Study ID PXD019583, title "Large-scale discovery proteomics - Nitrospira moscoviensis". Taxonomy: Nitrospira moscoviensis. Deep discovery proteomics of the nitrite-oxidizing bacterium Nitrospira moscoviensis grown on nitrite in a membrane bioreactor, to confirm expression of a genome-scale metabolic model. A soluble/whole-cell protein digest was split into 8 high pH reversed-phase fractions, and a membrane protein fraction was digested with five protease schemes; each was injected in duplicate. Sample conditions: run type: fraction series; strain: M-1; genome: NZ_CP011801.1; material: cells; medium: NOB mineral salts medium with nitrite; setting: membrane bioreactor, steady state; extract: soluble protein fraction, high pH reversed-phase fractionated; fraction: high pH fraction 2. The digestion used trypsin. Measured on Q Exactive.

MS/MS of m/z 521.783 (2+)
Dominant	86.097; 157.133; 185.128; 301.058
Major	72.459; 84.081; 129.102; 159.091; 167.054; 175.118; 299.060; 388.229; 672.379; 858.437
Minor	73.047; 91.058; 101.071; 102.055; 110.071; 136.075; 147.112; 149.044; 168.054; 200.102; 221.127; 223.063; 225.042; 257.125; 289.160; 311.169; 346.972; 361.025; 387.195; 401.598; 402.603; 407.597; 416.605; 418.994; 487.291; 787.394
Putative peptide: ALADGQVVGGR [firm, 99%]
Modified residues: none; Formula: C43H75N15O15; Calculated mass: 1041.5567 Da; Share of listed intensity explained: 45%; Backbone bonds with an ion: 7 of 10; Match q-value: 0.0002; Order not fixed by the main ion series: A1-L2, G5-Q6
Marked peaks:
m/z 86.097: L/I immonium
m/z 157.133: a2
m/z 185.128: b2
m/z 858.437: y9
m/z 175.118: y1
m/z 672.379: y7
m/z 388.229: y4
m/z 787.394: y8
m/z 289.160: y3
m/z 101.071: Q immonium
m/z 487.291: y5